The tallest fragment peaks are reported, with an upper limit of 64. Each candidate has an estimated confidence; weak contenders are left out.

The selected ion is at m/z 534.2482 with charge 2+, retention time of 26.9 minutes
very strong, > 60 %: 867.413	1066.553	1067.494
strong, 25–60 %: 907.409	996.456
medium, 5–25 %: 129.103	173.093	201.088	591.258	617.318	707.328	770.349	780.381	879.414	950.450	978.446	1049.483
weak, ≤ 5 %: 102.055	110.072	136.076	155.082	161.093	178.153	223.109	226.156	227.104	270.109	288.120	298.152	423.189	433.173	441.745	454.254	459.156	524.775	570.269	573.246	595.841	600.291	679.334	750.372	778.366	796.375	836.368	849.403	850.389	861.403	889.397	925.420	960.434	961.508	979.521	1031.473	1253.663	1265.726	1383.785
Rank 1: AESYYRHAA
Est. probability: 99%
Other contenders: -
PTMs: none | Elemental formula: C47H66N14O15 | Mass error: -1.3 ppm | Explained intensity: 74% | Neutral mass: 1066.482 Da
Peak assignments: 867.413 -> y7; 1067.494 -> p; 907.409 -> b7; 996.456 -> y8; 978.446 -> b8; 780.381 -> y6; 617.318 -> y5; 173.093 -> a2; 201.088 -> b2; 879.414 -> a7; 950.450 -> a8; 770.349 -> b6; 288.120 -> b3; 454.254 -> y4; 849.403 -> y7-H2O; 850.389 -> y7-NH3; 889.397 -> b7-H2O; 161.093 -> y2; 102.055 -> imm. E; 570.269 -> internal SYYR; 270.109 -> b3-H2O; 110.072 -> imm. H; 298.152 -> y3; 960.434 -> b8-H2O; 136.076 -> imm. Y; 433.173 -> b4-H2O; 600.291 -> y5-NH3

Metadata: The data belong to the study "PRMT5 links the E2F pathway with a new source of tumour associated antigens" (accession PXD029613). Sample species: Homo sapiens. Experimental condition: strain: HCT116; material: colon cancer cells. Take into account that no protease digestion was applied to these peptides. The peptides were measured on Orbitrap Fusion Lumos.